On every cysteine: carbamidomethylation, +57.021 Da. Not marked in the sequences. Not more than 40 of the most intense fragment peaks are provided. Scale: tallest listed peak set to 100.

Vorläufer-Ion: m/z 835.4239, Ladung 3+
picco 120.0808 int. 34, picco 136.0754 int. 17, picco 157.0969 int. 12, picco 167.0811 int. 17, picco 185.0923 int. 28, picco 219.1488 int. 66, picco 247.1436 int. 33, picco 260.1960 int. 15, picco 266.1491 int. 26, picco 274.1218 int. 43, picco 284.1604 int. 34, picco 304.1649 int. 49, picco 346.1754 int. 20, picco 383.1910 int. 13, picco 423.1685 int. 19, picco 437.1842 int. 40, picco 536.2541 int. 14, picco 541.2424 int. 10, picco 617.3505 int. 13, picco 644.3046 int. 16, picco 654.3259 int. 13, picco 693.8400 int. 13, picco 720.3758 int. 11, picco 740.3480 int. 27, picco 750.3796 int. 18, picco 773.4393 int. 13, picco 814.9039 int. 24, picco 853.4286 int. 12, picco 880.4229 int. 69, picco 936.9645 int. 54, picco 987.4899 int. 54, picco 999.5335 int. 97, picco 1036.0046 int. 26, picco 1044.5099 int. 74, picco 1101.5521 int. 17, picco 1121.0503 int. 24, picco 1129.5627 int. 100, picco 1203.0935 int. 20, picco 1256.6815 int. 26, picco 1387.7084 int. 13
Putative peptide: VFGLNTLMEIVTEAGPGSGEGNRR
Conf.: strong
Mods: none; Chemical formula: C106H174N32O36S; Calculated mass: 2503.2489 Da; Intensity explained: 55%; Cleavages seen: 11 of 23; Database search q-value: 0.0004; Protein: MAP kinase-activating death domain protein (MADD, Q8WXG6); Taxon: Homo sapiens; Residues the ladder does not order: T12-R24
Fragment annotation: 120.0808 = immonium F, 219.1488 = a2, 247.1436 = b2, 304.1649 = b3, 644.3046 = y13²⁺, 693.8400 = y14²⁺, 750.3796 = y15²⁺, 814.9039 = y16²⁺, 880.4229 = y17²⁺, 936.9645 = y18²⁺, 987.4899 = y19²⁺, 1036.0046 = y20-NH3²⁺, 1044.5099 = y20²⁺, 1121.0503 = y22-NH3²⁺, 1129.5627 = y22²⁺, 1203.0935 = y23²⁺

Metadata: The sample comes from Homo sapiens. Protease for the digest: trypsin. Note that the instrument was Orbitrap Fusion Lumos.